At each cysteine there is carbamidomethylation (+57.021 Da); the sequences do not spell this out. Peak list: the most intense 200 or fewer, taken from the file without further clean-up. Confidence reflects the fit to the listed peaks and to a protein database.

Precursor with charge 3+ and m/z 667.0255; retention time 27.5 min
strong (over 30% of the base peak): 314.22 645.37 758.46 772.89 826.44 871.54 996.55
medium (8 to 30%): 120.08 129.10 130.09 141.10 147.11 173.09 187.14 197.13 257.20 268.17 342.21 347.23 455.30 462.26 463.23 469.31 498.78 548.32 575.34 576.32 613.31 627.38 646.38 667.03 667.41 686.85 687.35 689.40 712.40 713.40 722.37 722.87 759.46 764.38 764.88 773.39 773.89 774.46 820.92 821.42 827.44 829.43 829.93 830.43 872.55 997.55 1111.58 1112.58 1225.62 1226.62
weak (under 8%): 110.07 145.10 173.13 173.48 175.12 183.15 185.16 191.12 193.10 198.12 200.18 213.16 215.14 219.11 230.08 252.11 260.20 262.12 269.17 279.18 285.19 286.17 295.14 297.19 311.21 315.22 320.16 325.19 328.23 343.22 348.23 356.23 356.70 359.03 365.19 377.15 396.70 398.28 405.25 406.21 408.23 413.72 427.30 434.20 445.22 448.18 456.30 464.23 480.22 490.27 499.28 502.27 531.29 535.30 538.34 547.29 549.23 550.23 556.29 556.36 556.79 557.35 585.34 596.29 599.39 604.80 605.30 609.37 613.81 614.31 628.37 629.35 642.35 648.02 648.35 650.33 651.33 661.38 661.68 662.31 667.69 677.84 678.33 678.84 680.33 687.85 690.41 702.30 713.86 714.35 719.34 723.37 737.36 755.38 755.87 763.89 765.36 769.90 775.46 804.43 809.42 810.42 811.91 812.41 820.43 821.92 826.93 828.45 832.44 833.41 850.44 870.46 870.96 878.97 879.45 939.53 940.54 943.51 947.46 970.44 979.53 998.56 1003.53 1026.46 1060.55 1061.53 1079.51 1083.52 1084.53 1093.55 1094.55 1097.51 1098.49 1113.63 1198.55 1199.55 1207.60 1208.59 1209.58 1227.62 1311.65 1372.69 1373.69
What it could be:
1. K[+114.0429]VITAFNDGLNHLDSLK (99%)
Error: +0.6 ppm
Intensity explained: 64%
Cleavages seen: 16 of 16
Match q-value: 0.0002
Observed mass: 1998.055 Da
Order not fixed by the main ion series: none
Annotated peaks: 314.22 (a2); 826.44 (y7); 772.89 (y14++); 996.55 (y9); 829.43 (y15++); 829.93 (y15++ isotope); 773.39 (y14++ isotope); 147.11 (y1); 1225.62 (y11); 455.30 (b3); 712.40 (y6); 120.08 (immonium F); 686.85 (y12++); 1111.58 (y10); 722.37 (y13++); 342.21 (b2); 347.23 (y3); 129.10 (y1-H2O); 268.17 (int. ITA-H2O); 575.34 (y5); 462.26 (y4); 687.35 (y12++ isotope); 1226.62 (y11 isotope); 627.38 (b5); 827.44 (y7 isotope); 997.55 (y9 isotope); 764.38 (y14-NH3++); 130.09 (y1-NH3); 722.87 (y13++ isotope); 830.43 (y15++ 2nd isotope); 1112.58 (y10 isotope); 498.78 (y9++); 197.13 (int. IT-H2O); 613.31 (y11++); 773.89 (y14++ 2nd isotope); 774.46 (b6); 820.92 (y15-NH3++); 764.88 (y14-NH3++ isotope); 821.42 (y15-NH3++ isotope); 173.09 (int. TA); 667.03 (precursor+++); 187.14 (int. IT-CO); 499.28 (y9++ isotope); 1208.59 (y11-NH3); 427.30 (a3); 260.20 (y2); 215.14 (int. IT); 939.53 (y8); 315.22 (a2 isotope); 613.81 (y11++ isotope); 713.86 (y13-NH3++); 678.33 (y12-NH3++); 145.10 (int. TA-CO); 456.30 (b3 isotope); 262.12 (int. FN); 809.42 (y7-NH3); 723.37 (y13++ 2nd isotope); 413.72 (y7++); 191.12 (int. AF-CO); 1060.55 (b9); 763.89 (y14-H2O++); 687.85 (y12++ 2nd isotope); 185.16 (int. VI-CO); 377.15 (int. FND); 1227.62 (y11 2nd isotope); 110.07 (immonium H); 820.43 (y15-H2O++); 1372.69 (y12); 356.70 (y6++); 1373.69 (y12 isotope); 213.16 (int. VI); 219.11 (int. AF); 434.20 (int. TAFN); 556.29 (y10++); 714.35 (y13-NH3++ isotope); 998.56 (y9 2nd isotope); 348.23 (y3 isotope); 775.46 (b6 isotope); 547.29 (y10-H2O++); 286.17 (int. ITA); 343.22 (b2 isotope); 325.19 (b2-NH3); 230.08 (int. ND); 1094.55 (y10-NH3); 678.84 (y12-NH3++ isotope); 556.79 (y10++ isotope); 979.53 (y9-NH3); 940.54 (y8 isotope); 480.22 (int. NHLD); 609.37 (b5-H2O); 1003.53 (b8); 320.16 (int. TAF); 878.97 (y16++); 1207.60 (y11-H2O); 605.30 (y11-NH3++ isotope); 828.45 (y7 2nd isotope); 614.31 (y11++ 2nd isotope); 502.27 (b8++); 252.11 (int. NH); 269.17 (int. ITA-H2O isotope); 604.80 (y11-NH3++); 538.34 (b4-H2O); 677.84 (y12-H2O++); 810.42 (y7-NH3 isotope); 599.39 (a5); 826.93 (b14++)

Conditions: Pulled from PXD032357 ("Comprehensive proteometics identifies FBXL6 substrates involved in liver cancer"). The sample material stems from Mus musculus. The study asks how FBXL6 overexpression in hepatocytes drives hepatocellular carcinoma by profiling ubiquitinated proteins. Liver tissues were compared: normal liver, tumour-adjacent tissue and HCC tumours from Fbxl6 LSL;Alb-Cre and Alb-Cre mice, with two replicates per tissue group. The sample: material: liver tissue; health: hepatocellular carcinoma. Digestion: trypsin. Instrument = Orbitrap Fusion; fragmentation = HCD.